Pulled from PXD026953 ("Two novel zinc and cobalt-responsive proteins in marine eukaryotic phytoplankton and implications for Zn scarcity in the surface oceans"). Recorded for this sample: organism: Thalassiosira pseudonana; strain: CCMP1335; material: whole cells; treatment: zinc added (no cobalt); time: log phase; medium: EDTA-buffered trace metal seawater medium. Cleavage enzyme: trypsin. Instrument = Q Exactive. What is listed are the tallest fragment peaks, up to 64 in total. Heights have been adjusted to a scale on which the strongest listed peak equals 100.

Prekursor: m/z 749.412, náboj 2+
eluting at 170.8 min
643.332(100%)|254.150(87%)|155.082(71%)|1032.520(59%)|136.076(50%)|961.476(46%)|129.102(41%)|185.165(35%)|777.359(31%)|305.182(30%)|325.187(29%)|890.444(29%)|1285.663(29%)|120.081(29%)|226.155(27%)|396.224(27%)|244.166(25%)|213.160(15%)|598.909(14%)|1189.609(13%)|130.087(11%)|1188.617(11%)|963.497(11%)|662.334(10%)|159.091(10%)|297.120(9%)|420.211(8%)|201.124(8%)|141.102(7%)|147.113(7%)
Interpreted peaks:
147.113 y1
305.182 y3
420.211 y4
662.334 y6
777.359 y7
890.444 y8
961.476 y9
1032.520 y10
1188.617 y12
1285.663 y13
643.332 y13 2+
213.160 b2
129.102 y1-H2O
130.087 y1-NH3
185.165 a2
155.082 internal-PG
254.150 internal-PGV
325.187 internal-PGVA
396.224 internal-PGVAA
Ranking:
  VLPGVAALDEIDGTK | 0.99
Mods: none | Chemical formula: C66H112N16O23 | Calculated mass: 1496.8086 Da | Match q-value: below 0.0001 | Measured neutral mass: 1496.809 Da | Residues whose order the peaks leave open: V1-L2, G4-V5, E10-I11, G13-T14